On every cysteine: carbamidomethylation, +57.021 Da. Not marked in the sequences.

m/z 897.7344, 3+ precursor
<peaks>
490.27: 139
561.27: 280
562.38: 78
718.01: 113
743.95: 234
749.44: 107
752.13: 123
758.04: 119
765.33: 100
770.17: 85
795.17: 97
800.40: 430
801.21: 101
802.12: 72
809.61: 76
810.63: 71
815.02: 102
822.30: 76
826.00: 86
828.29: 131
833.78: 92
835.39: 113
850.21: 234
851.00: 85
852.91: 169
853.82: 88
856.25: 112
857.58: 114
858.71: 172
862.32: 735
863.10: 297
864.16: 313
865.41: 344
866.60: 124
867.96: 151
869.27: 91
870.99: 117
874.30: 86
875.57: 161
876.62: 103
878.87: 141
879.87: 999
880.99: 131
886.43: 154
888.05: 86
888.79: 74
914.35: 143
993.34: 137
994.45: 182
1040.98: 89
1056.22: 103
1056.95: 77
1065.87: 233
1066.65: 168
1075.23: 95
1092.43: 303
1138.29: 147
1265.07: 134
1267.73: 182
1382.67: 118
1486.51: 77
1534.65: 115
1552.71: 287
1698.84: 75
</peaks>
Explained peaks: 800.40 is b_16^2, 864.16 is y_7, 1092.43 is y_9, 561.27 is b_6, 743.95 is b_15^2, 850.21 is b_17^2, 1065.87 is y_19^2, 867.96 is y_15^2, 914.35 is b_18^2, 490.27 is b_5, 993.34 is y_8, 828.29 is b_9, 1534.65 is y_13, 749.44 is y_6, 562.38 is b_6 isotope, 1056.95 is y_19-H2O^2, 1486.51 is b_15, 1698.84 is b_17
Match: AEM[Oxidation]AAAPAVETVEAEIVEDDQDDEK [0.90]
Modified residues: oxidation on M3
Elemental formula: C110H175N27O49S
Precursor mass error: +2.3 ppm
Cleavages seen: 10 of 24
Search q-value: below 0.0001
Protein: DUF4064 domain-containing protein (B2M23_20630, A0AAC9W4L5)
Location: 154-178
Species: Eubacterium limosum
Observed mass: 2690.181 Da
Order taken from the database: A1-A5, P7-V9, T11-V12, E13-E15, D20-K25

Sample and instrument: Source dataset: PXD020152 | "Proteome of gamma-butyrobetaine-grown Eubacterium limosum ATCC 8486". The sample material stems from Eubacterium limosum. Conditions of this sample: strain: ATCC 8486; genome: CP019962.1; material: cells; treatment: gamma-butyrobetaine as growth substrate; dose: 50 mM; medium: defined anaerobic low salt medium. The peptides come from proteins digested with trypsin. Data were collected on Orbitrap Fusion. The fragment scans are low resolution (about ±0.5 m/z).